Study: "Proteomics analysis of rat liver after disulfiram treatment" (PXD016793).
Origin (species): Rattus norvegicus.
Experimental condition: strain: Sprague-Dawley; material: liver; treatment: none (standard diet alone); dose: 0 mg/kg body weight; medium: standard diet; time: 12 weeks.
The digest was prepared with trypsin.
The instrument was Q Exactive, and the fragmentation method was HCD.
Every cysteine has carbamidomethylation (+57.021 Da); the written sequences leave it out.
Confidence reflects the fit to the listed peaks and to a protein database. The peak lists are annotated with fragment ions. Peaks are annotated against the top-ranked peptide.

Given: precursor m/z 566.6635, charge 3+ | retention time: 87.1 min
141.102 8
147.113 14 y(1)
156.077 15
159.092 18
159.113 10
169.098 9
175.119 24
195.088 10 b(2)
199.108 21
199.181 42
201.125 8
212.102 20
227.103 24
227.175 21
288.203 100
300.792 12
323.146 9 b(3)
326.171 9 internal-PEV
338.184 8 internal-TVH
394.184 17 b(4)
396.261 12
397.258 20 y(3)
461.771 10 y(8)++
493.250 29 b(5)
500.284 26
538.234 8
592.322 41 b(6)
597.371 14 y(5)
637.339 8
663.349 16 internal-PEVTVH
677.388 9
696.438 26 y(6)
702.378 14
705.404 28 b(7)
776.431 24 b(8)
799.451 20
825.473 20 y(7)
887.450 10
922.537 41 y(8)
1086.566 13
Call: GHQAVVLAPEVTVHIK (0.99)
Elemental formula: C77H128N22O21; Theoretical neutral mass: 1696.9624 Da; Precursor mass error: +3.7 ppm; Matched intensity: 43%; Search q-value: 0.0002